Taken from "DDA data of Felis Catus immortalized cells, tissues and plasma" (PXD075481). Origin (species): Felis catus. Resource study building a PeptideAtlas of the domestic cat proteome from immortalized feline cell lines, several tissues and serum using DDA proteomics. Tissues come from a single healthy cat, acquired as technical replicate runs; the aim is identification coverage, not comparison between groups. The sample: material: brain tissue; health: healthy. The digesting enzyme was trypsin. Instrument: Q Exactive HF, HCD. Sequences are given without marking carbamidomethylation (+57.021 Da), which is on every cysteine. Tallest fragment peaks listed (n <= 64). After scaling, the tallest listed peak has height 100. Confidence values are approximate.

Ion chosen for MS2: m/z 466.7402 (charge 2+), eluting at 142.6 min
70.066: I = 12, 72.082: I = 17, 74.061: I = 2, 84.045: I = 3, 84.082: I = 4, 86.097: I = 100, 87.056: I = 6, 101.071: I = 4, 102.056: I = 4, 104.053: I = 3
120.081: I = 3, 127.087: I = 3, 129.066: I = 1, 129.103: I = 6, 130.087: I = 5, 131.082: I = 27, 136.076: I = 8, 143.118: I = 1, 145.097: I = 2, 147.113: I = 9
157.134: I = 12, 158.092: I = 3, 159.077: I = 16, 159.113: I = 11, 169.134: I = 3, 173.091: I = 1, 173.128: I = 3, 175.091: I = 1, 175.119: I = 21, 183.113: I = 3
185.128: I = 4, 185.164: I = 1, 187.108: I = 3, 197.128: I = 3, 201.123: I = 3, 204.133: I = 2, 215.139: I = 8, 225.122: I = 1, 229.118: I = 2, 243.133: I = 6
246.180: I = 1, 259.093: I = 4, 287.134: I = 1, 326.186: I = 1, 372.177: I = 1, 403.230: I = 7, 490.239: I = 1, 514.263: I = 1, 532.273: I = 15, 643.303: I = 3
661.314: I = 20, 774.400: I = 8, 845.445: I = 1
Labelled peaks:
175.119	y1
403.230	y3
532.273	y4
661.314	y5
774.400	y6
159.077	b2
158.092	y1-NH3
287.134	y2-NH3
514.263	y4-H2O
643.303	y5-H2O
131.082	a2
157.134	int AL-CO
185.128	int AL
201.123	int EV-CO
215.139	int LE-CO
225.122	int LE-H2O
229.118	int EV
243.133	int LE
259.093	int EE
372.177	int LEE
72.082	imm. V
84.045	imm. E-H2O
86.097	imm. L/I
102.056	imm. E
Peptide candidates:
- SALEEVER, high
PTMs: none; Molecular formula: C38H65N11O16; Theoretical neutral mass: 931.4611 Da; Precursor error: +5.1 ppm; Bonds covered: 5 of 7; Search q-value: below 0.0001; From protein: Plectin (PYGM, A0ABI7VTX6); Organism: Felis catus; Observed mass: 931.466 Da; Order not fixed by the main ion series: S1-A2, V6-E7